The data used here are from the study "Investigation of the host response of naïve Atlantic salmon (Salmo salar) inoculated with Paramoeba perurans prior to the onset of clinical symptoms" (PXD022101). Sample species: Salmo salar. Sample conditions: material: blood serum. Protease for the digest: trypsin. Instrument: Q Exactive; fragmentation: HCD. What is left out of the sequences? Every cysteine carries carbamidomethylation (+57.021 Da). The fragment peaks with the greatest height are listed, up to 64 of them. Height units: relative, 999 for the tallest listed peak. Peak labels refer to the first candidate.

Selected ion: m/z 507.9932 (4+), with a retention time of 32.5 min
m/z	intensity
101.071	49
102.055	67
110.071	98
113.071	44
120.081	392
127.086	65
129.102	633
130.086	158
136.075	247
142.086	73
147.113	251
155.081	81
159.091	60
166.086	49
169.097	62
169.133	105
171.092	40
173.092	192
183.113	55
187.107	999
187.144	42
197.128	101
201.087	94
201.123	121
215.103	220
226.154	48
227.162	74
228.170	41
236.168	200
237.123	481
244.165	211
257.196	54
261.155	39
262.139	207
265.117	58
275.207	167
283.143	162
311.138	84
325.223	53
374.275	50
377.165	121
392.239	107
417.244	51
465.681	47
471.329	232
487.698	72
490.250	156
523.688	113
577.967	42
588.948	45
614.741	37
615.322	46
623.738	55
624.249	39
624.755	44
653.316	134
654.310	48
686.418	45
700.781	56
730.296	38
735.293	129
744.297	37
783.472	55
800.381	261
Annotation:
- H immonium, 110.071
- F immonium, 120.081
- PG-CO internal, 127.086
- y1-H2O, 129.102
- y1-NH3, 130.086
- Y immonium, 136.075
- y1, 147.113
- PG internal, 155.081
- W immonium, 159.091
- AP internal, 169.097
- PV-CO internal, 169.133
- LS-H2O internal, 183.113
- PV internal, 197.128
- LS internal, 201.123
- VK internal, 228.170
- y4²⁺, 236.168
- a2, 237.123
- y2-H2O, 257.196
- b2, 265.117
- y2, 275.207
- YF-CO internal, 283.143
- YF internal, 311.138
- PVK internal, 325.223
- y3, 374.275
- y8²⁺, 392.239
- y4, 471.329
- b8²⁺, 523.688
- y16³⁺, 588.948
- b10-H2O²⁺, 614.741
- b10²⁺, 623.738
- y7, 686.418
- b12²⁺, 700.781
- b13-H2O²⁺, 735.293
- b13²⁺, 744.297
- y8, 783.472
- y15-H2O²⁺, 800.381
Candidates:
1) TYFSHWADLSPGSAPVKK and a calcium ion in place of two protons (+37.947 Da), position not fixed by the fragments: probable
Precursor neutral mass: 2027.944 Da